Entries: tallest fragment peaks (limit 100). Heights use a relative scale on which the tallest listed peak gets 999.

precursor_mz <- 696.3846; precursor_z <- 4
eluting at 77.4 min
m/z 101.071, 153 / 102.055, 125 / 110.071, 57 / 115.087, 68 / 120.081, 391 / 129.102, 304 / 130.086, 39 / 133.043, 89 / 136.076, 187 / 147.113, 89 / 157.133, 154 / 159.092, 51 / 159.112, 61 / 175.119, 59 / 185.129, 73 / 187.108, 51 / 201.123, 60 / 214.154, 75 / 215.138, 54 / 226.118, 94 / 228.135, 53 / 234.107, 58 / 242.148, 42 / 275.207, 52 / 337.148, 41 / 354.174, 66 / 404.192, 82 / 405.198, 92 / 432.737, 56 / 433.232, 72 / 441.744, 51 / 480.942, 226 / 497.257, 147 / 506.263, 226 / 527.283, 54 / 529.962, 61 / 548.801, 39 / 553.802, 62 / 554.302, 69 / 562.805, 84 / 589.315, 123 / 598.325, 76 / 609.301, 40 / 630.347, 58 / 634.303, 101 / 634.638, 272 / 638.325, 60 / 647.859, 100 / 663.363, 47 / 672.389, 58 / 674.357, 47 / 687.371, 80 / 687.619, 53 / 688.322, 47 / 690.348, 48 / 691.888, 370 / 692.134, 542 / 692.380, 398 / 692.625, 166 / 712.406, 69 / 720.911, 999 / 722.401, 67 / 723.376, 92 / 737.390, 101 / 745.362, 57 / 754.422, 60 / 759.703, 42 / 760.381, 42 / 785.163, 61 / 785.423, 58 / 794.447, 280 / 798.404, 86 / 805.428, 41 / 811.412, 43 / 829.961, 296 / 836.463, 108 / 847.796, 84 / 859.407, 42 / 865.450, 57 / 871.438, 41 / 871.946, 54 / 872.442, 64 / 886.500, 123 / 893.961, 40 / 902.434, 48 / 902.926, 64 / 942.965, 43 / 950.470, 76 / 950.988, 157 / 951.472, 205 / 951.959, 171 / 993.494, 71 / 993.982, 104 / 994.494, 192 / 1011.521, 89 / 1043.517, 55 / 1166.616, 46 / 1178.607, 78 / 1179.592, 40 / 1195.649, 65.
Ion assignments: y1+ at 147.113 | y2+ at 275.207 | y12++ at 672.389 | y13++ at 720.911 | y13+++ at 480.942 | y14++ at 794.447 | y14+++ at 529.962 | y15++ at 829.961 | y16++ at 886.500 | y22+++ at 847.796 | b2+ at 242.148 | b4+ at 527.283 | b6+ at 754.422 | b7++ at 441.744 | b8+ at 1011.521 | b8++ at 506.263 | b9++ at 562.805 | b10+ at 1195.649 | b10++ at 598.325 | y1-H2O+ at 129.102 | y1-NH3+ at 130.086 | y13-NH3++ at 712.406 | b5-NH3+ at 638.325 | b6-NH3+ at 737.390 | b7-NH3+ at 865.450 | b7-H2O++ at 432.737 | b7-NH3++ at 433.232 | b8-H2O+ at 993.494 | b8-NH3+ at 994.494 | b8-H2O++ at 497.257 | b9-H2O++ at 553.802 | b9-NH3++ at 554.302 | b10-NH3+ at 1178.607 | b10-H2O++ at 589.315 | a1+ at 101.071 | a2+ at 214.154 | parent-H2O++++ at 691.888 | parent-NH3++++ at 692.134 | int LA-CO at 157.133 | int LA at 185.129 | int QV at 228.135 | E immonium at 102.055 | F immonium at 120.081 | parent-NH3++++ iso1 at 692.380
Rank 1: QIERQVQELAFPGSAQDVERLLKK
Reliability: high
Next best: none in contention
Mods: none
Molecular formula: C122H204N36O38
Precursor mass error: -1.6 ppm
Matched intensity: 62%
Order taken from the database: Q1-I2, E3-R4, Q5-V6, G13-L22

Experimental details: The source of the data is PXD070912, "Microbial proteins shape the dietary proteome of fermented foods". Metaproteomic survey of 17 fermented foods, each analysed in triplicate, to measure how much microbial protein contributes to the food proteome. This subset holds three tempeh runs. Conditions of this sample: material: tempeh; extract: SDS lysate, S-Trap tryptic peptides. Proteins were digested with trypsin. The instrument was Orbitrap Exploris 480, and the fragmentation method was HCD.